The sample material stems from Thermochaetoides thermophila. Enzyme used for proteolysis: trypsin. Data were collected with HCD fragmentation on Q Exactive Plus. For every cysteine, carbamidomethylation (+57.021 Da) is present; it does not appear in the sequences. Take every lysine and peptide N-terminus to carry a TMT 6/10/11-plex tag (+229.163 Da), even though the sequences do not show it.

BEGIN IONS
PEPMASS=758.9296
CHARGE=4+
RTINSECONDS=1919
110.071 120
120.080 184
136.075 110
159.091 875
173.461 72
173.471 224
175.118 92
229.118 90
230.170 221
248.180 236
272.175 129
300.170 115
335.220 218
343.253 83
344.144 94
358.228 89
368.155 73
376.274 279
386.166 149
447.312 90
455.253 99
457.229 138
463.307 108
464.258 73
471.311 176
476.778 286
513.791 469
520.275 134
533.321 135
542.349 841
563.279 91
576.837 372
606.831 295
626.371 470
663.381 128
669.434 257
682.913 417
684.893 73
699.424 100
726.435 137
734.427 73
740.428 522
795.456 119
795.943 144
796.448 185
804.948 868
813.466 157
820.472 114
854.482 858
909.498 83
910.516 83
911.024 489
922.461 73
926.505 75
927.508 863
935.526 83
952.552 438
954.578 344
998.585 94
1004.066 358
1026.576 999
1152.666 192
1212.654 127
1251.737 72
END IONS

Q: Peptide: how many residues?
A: It has 23 residues.

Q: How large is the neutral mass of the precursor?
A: Result 3031.689 Da; calc: (m/z − 1.00728) × 4.

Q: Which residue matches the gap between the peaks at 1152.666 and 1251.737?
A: The observed gap, 99.071, agrees with the residue mass of valine (V), 99.068.

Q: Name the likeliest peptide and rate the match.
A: QIAPSSNVWLVEDIVSLPADHKR (99%)

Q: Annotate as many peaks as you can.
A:
- 175.118: y1+
- 669.434: y3+
- 335.220: y3++
- 952.552: y6+
- 476.778: y6++
- 533.321: y7++
- 1152.666: y8+
- 576.837: y8++
- 1251.737: y9+
- 626.371: y9++
- 682.913: y10++
- 740.428: y11++
- 804.948: y12++
- 854.482: y13++
- 911.024: y14++
- 1004.066: y15++
- 358.228: b1+
- 471.311: b2+
- 542.349: b3+
- 726.435: b5+
- 813.466: b6+
- 927.508: b7+
- 1026.576: b8+
- 1212.654: b9+
- 935.526: y6-NH3+
- 795.943: y12-H2O++
- 795.456: b6-H2O+
- 909.498: b7-H2O+
- 998.585: a8+
- 229.118: VE internal
- 272.175: WL-CO internal
- 300.170: WL internal
- 344.144: VED internal
- 386.166: PSSN internal
- 457.229: LVED internal
- 110.071: imm. H
- 159.091: imm. W
- 230.170: whole tag
- 796.448: y12-H2O++ iso1

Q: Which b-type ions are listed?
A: b1, b2, b3, b5, b6, b7, b8 and b9.